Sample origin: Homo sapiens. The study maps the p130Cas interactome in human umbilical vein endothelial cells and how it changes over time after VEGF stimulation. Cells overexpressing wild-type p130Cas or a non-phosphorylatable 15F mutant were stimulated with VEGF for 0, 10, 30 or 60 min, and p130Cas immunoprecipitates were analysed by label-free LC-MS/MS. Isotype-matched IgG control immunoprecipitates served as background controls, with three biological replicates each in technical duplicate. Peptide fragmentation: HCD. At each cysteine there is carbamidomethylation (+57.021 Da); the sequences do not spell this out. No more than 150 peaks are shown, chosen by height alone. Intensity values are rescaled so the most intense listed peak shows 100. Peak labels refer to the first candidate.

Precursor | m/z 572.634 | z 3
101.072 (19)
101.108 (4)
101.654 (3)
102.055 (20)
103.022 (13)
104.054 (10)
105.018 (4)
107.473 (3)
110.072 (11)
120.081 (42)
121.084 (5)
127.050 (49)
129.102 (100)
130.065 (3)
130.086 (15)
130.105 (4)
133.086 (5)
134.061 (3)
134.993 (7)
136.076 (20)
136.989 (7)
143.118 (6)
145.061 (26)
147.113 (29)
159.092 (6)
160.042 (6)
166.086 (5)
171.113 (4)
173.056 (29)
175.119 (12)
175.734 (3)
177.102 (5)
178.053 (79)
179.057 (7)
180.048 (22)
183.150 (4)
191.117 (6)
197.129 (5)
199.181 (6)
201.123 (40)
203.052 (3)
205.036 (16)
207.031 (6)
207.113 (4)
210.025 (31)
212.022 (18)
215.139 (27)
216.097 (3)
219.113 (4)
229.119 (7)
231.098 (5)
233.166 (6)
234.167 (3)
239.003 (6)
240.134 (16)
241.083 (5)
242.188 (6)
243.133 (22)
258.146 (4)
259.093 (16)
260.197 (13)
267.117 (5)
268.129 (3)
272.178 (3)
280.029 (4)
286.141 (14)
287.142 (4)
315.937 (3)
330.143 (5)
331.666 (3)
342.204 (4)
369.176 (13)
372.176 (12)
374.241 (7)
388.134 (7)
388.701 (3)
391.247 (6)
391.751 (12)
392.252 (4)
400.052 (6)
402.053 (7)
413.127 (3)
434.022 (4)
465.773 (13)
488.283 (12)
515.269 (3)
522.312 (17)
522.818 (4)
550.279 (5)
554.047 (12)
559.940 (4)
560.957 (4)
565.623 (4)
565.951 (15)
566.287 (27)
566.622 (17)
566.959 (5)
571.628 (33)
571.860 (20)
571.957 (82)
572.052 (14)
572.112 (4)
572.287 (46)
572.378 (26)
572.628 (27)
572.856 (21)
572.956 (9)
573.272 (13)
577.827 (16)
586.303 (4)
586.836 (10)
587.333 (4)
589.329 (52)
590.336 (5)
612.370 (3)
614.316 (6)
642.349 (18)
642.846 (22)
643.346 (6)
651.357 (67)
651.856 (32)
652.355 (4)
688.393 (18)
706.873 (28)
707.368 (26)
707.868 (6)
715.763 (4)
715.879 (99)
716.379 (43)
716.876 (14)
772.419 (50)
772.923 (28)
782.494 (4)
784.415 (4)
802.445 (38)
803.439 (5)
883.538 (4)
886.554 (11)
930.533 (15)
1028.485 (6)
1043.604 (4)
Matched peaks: y1 147.113 | y2 260.197 | y3 374.241 | y4 488.283 | y5 589.329 | y6 688.393 | y7 802.445 | y8 930.533 | y8 2+ 465.773 | y9 2+ 522.312 | y10 2+ 586.836 | y11 2+ 651.357 | y12 2+ 715.879 | y13 2+ 772.419 | b1 173.056 | b2 286.141 | b8 1028.485 | y1-H2O 129.102 | y1-NH3 130.086 | y2-H2O 242.188 | y10-H2O 2+ 577.827 | y11-H2O 2+ 642.349 | y11-NH3 2+ 642.846 | y12-H2O 2+ 706.873 | b2-H2O 268.129 | a1 145.061 | a2 258.146 | internal VT 201.123 | internal LE-CO 215.139 | internal TN 216.097 | internal EE-CO 231.098 | internal EE-H2O 241.083 | internal LE 243.133 | internal EE 259.093 | internal TNN 330.143 | internal LEE 372.176 | internal EEE 388.134 | imm K 101.108 | imm E 102.055 | y1-H2O isotope 130.105 | b2 isotope 287.142 | y9 2+ isotope 522.818 | y10 2+ isotope 587.333 | y5 isotope 590.336 | y11-NH3 2+ isotope 643.346 | y11 2+ isotope 651.856 | y11 2+ 2nd isotope 652.355 | y12 2+ isotope 716.379 | y12 2+ 2nd isotope 716.876 | y13 2+ isotope 772.923
Possible identities:
1. [+43.0058]-ELEEELKNVTNNLK: very strong
Modifications: carbamylation on the N-terminus | Molecular formula: C72H122N20O28 | Monoisotopic mass: 1714.8737 Da | Matched intensity: 50% | From protein: Tropomyosin alpha-3 chain (TPM3, P06753) | Protein's organism: Homo sapiens | Order not shown by the fragments: none